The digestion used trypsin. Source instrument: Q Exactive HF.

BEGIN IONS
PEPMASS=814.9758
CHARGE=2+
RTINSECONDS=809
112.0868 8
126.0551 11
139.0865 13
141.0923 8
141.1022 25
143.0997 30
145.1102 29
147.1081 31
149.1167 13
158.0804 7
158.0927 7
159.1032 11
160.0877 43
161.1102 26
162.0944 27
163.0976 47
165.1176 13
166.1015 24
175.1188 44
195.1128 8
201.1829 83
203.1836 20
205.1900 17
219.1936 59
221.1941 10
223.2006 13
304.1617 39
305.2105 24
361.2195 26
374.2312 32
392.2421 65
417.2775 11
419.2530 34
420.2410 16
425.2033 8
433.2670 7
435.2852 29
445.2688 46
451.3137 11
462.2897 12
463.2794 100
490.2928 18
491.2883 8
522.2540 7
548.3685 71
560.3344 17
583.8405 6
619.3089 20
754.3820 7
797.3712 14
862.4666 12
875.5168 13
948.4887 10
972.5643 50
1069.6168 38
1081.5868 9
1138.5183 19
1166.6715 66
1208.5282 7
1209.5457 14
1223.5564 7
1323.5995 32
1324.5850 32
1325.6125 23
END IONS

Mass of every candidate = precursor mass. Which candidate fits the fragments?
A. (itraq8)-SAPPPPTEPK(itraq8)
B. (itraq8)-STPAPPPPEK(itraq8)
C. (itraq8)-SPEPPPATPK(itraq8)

Choose A, (itraq8)-SAPPPPTEPK(itraq8). Counting the matched b and y ions gives 11 for A, 2 for B and 4 for C.

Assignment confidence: 99%
Peak identities:
  305.2105 cleaved tag
  392.2421 b1
  425.2033 internal PPTE
  435.2852 a2
  445.2688 b2-H2O
  451.3137 y1
  463.2794 b2
  522.2540 internal PPPTE
  548.3685 y2
  560.3344 b3
  583.8405 y8²⁺
  619.3089 internal PPPPTE
  875.5168 y5
  972.5643 y6
  1069.6168 y7
  1081.5868 b8
  1166.6715 y8